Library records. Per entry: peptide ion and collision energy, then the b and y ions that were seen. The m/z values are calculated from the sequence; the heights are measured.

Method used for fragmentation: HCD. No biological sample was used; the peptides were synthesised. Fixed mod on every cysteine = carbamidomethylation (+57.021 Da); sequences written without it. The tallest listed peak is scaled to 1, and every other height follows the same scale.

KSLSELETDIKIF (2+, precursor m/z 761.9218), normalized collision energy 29
• m/z:679.382; ab:1.00; ion:b12^2
• m/z:1116.578; ab:0.67; ion:b10
• m/z:1003.494; ab:0.45; ion:b9
• m/z:279.170; ab:0.24; ion:y2
• m/z:407.265; ab:0.17; ion:y3
• m/z:520.349; ab:0.14; ion:y4
• m/z:1244.673; ab:0.14; ion:b11
• m/z:787.420; ab:0.12; ion:b7
• m/z:622.840; ab:0.10; ion:b11^2
• m/z:658.377; ab:0.09; ion:b6
• m/z:545.293; ab:0.07; ion:b5
• m/z:888.467; ab:0.06; ion:b8
• m/z:502.251; ab:0.04; ion:b9^2
• m/z:216.134; ab:0.04; ion:b2
• m/z:1394.741; ab:0.04; ion:y12
• m/z:736.424; ab:0.04; ion:y6
• m/z:166.086; ab:0.04; ion:y1
• m/z:865.467; ab:0.03; ion:y7
• m/z:978.551; ab:0.03; ion:y8
• m/z:329.218; ab:0.03; ion:b3
• m/z:1194.625; ab:0.03; ion:y10
• m/z:416.250; ab:0.02; ion:b4
• m/z:1307.709; ab:0.02; ion:y11
• m/z:1107.593; ab:0.02; ion:y9
• m/z:635.376; ab:0.02; ion:y5

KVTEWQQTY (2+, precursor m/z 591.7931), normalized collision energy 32
• m/z:182.081; ab:1.00; ion:y1
• m/z:283.129; ab:0.64; ion:y2
• m/z:772.399; ab:0.49; ion:b6
• m/z:644.340; ab:0.37; ion:b5
• m/z:900.457; ab:0.32; ion:b7
• m/z:458.261; ab:0.29; ion:b4
• m/z:329.218; ab:0.17; ion:b3
• m/z:228.171; ab:0.14; ion:b2
• m/z:1001.505; ab:0.13; ion:b8
• m/z:322.674; ab:0.10; ion:b5^2
• m/z:386.703; ab:0.08; ion:b6^2
• m/z:411.187; ab:0.07; ion:y3
• m/z:501.256; ab:0.06; ion:b8^2
• m/z:450.732; ab:0.04; ion:b7^2
• m/z:539.246; ab:0.01; ion:y4

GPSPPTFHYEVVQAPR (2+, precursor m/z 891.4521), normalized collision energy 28
• m/z:770.899; ab:1.00; ion:y13^2
• m/z:814.415; ab:0.10; ion:y14^2
• m/z:1098.569; ab:0.09; ion:y9
• m/z:961.510; ab:0.06; ion:y8
• m/z:1443.738; ab:0.06; ion:y12
• m/z:722.373; ab:0.05; ion:y12^2
• m/z:684.335; ab:0.03; ion:b7
• m/z:798.447; ab:0.03; ion:y7
• m/z:1245.637; ab:0.03; ion:y10
• m/z:242.114; ab:0.03; ion:b3
• m/z:821.394; ab:0.02; ion:b8
• m/z:570.336; ab:0.02; ion:y5
• m/z:272.172; ab:0.02; ion:y2
• m/z:343.209; ab:0.02; ion:y3
• m/z:471.267; ab:0.02; ion:y4
• m/z:669.404; ab:0.02; ion:y6
• m/z:1540.791; ab:0.02; ion:y13
• m/z:1627.823; ab:0.02; ion:y14
• m/z:155.081; ab:0.02; ion:b2
• m/z:1346.685; ab:0.01; ion:y11
• m/z:339.166; ab:0.01; ion:b4
• m/z:862.941; ab:0.01; ion:y15^2
• m/z:537.267; ab:0.01; ion:b6
• m/z:984.457; ab:0.01; ion:b9
• m/z:1510.733; ab:0.01; ion:b14
• m/z:1212.568; ab:0.01; ion:b11
• m/z:1311.637; ab:0.01; ion:b12
• m/z:549.788; ab:0.01; ion:y9^2
• m/z:175.119; ab:0.01; ion:y1
• m/z:673.846; ab:0.01; ion:y11^2
• m/z:1113.500; ab:0.01; ion:b10
• m/z:1439.695; ab:0.01; ion:b13
• m/z:623.322; ab:0.01; ion:y10^2
• m/z:436.219; ab:0.01; ion:b5
• m/z:804.396; ab:0.01; ion:b15^2

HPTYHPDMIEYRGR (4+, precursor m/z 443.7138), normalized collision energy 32
• m/z:568.779; ab:1.00; ion:y9^2
• m/z:462.740; ab:0.63; ion:y7^2
• m/z:520.253; ab:0.53; ion:y8^2
• m/z:276.156; ab:0.34; ion:y4^2
• m/z:175.119; ab:0.31; ion:y1
• m/z:130.085; ab:0.23; ion:y3^3
• m/z:235.119; ab:0.22; ion:b2
• m/z:637.309; ab:0.21; ion:y10^2
• m/z:379.522; ab:0.16; ion:y9^3
• m/z:499.230; ab:0.15; ion:b4
• m/z:769.364; ab:0.11; ion:y12^2
• m/z:545.596; ab:0.10; ion:y13^3
• m/z:424.688; ab:0.10; ion:b7^2
• m/z:636.289; ab:0.09; ion:b5
• m/z:1136.552; ab:0.06; ion:y9
• m/z:718.841; ab:0.06; ion:y11^2
• m/z:232.140; ab:0.05; ion:y2
• m/z:513.245; ab:0.05; ion:y12^3
• m/z:397.219; ab:0.05; ion:y6^2
• m/z:551.305; ab:0.04; ion:y4
• m/z:479.563; ab:0.04; ion:y11^3
• m/z:490.208; ab:0.04; ion:b8^2
• m/z:340.677; ab:0.03; ion:y5^2
• m/z:336.167; ab:0.03; ion:b3
• m/z:924.472; ab:0.03; ion:y7

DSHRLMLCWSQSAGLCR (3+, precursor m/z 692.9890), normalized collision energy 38
• m/z:663.324; ab:1.00; ion:y6
• m/z:878.415; ab:0.66; ion:y8
• m/z:175.119; ab:0.62; ion:y1
• m/z:505.255; ab:0.47; ion:y4
• m/z:853.435; ab:0.45; ion:b7
• m/z:740.351; ab:0.39; ion:b6
• m/z:576.292; ab:0.35; ion:y5
• m/z:791.370; ab:0.34; ion:y13^2
• m/z:791.383; ab:0.34; ion:y7
• m/z:609.310; ab:0.25; ion:b5
• m/z:1064.494; ab:0.24; ion:y9
• m/z:305.159; ab:0.21; ion:b5^2
• m/z:1013.466; ab:0.21; ion:b8
• m/z:496.226; ab:0.11; ion:b4
• m/z:427.221; ab:0.11; ion:b7^2
• m/z:370.679; ab:0.08; ion:b6^2
• m/z:507.236; ab:0.07; ion:b8^2
• m/z:335.150; ab:0.06; ion:y2